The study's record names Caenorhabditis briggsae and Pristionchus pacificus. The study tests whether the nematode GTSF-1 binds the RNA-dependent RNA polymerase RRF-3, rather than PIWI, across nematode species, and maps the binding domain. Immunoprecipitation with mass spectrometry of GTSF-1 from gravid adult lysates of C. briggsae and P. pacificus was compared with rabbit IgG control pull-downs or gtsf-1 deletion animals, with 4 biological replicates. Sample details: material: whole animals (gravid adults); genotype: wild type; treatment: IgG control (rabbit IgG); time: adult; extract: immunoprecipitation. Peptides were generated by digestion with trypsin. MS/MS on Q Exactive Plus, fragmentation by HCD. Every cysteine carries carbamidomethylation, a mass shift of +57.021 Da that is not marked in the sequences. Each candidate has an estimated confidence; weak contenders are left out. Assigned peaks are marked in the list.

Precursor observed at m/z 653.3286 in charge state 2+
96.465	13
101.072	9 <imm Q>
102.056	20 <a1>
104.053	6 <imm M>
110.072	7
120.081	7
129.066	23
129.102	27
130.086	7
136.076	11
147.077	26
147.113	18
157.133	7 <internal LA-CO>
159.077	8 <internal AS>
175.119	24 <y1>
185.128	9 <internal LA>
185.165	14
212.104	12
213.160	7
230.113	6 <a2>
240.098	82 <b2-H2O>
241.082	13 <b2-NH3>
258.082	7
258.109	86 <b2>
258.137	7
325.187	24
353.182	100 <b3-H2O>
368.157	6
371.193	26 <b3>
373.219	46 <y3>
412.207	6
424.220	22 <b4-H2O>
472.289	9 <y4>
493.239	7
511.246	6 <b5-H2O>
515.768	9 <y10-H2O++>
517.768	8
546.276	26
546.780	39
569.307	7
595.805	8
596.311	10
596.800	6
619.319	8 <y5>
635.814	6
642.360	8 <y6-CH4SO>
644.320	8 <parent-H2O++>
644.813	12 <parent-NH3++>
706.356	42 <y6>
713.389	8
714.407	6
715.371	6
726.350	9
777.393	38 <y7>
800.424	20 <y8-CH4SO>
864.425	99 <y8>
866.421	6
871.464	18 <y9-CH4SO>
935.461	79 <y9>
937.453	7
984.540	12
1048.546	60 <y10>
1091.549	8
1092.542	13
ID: EQLASASM(+15.99)VPTR, almost certain
PTMs: oxidation on M8
Formula: C53H92N16O20S
Theoretical neutral mass: 1304.6395 Da
Explained intensity: 68%
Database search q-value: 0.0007
Protein match: Uncharacterized protein (WBGene00118203, A0A2A6D0L3)
Location: 1289-1300
Taxon: Pristionchus pacificus